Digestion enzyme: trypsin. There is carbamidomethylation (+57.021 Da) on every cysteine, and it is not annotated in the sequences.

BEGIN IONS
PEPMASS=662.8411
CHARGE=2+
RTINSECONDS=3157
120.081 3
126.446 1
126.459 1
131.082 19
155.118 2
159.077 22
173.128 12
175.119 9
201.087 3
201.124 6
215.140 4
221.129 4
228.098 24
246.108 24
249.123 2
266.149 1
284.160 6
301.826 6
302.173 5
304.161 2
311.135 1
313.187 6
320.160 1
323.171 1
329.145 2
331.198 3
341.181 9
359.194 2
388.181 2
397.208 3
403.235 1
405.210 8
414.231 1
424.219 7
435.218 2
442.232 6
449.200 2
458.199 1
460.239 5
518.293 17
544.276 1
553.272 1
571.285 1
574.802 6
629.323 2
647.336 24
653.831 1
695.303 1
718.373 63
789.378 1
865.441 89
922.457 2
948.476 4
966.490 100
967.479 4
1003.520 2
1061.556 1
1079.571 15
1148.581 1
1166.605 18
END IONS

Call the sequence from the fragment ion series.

The 2+ precursor at m/z 662.8411 corresponds to a neutral mass of 1323.668 Da.

Start at 19.018 (water plus a proton) and follow the y series from the C-terminus:
y1 175.119: +156.101 = R
y2 304.161: +129.042 = E
y3 405.210: +101.049 = T
y4 518.293: +113.083 = L/I
y5 647.336: +129.043 = E
y6 718.373: +71.037 = A
y7 865.441: +147.068 = F
y8 966.490: +101.049 = T
y9 1079.571: +113.081 = L/I
y10 1166.605: +87.034 = S
Delta (MH+ - last y): 158.07 = a gap consistent with A + S, or G + T

b ions, from the N-terminus, starting at a proton (1.007):
b2 159.077: +158.070 = a gap consistent with A + S, or G + T
b3 246.108: +87.031 = S
b4 359.194: +113.086 = L/I
b5 460.239: +101.045 = T

Result: [158.070]SLTFAELTER, incomplete where a mass is shown. Leu and Ile weigh the same, so both are written L.

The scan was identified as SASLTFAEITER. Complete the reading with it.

The gap of 158.070 is SA, calculated 158.069.
Total: 1323.667 Da calculated, 1323.668 Da from the precursor.

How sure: very strong, 99%
Peak identities:
120.081: immonium F
131.082: a2
159.077: b2
173.128: SL-CO internal
175.119: y1
201.087: AE internal
201.124: SL internal
215.140: LT internal
221.129: TF-CO internal
228.098: b3-H2O
246.108: b3
249.123: TF internal
284.160: SLT-H2O internal
302.173: SLT internal
304.161: y2
320.160: TFA internal
331.198: a4
341.181: b4-H2O
359.194: b4
388.181: y3-NH3
405.210: y3
424.219: y7-H2O 2+
442.232: b5-H2O
449.200: TFAE internal
460.239: b5
518.293: y4
574.802: y10-H2O 2+
629.323: y5-H2O
647.336: y5
653.831: parent-H2O 2+
718.373: y6
789.378: b8-H2O
865.441: y7
948.476: y8-H2O
966.490: y8
1061.556: y9-H2O
1079.571: y9
1166.605: y10